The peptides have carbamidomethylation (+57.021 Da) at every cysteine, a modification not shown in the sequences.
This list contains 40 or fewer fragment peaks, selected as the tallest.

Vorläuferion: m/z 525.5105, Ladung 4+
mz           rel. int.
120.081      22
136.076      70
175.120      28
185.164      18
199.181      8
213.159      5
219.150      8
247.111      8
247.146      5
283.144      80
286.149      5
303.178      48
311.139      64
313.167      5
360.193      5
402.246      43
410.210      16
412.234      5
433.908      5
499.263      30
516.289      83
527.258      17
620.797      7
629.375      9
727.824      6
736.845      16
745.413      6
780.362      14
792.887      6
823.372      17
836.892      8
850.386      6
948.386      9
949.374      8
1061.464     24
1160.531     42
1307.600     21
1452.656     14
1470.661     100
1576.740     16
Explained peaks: {"175.120": "y1 +R", "303.178": "y2 +Q", "402.246": "y3 +V", "516.289": "y4 +N", "629.375": "y5 +L", "1576.740": "y13", "311.139": "b2 +YF", "410.210": "b3 +V", "1470.661": "b12", "286.149": "y2-NH3", "499.263": "y4-NH3", "780.362": "y13-NH3++", "1452.656": "b12-H2O", "283.144": "a2", "185.164": "internal VI-CO", "213.159": "internal VI", "219.150": "internal FV-CO", "247.146": "internal FV", "120.081": "immonium F", "136.076": "immonium Y"}
Best match: YFVINNHHGWSDLNVQR
Posterior probability: 99%
Elemental formula: C95H135N29O26
Calculated monoisotopic mass: 2098.0133 Da
Species: Trichoplusia ni
Precursor neutral mass: 2098.013 Da

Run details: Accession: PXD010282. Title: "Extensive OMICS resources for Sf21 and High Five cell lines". The study covers Spodoptera frugiperda and Trichoplusia ni. Conditions of this sample: strain: High Five; material: cells; extract: tryptic peptides, high pH reversed-phase prefractionated; method: MaxQuant Andromeda peak list, HCD FTMS. Digestion enzyme: trypsin. Fragments with a clear isotope pattern were recalculated as singly charged ions.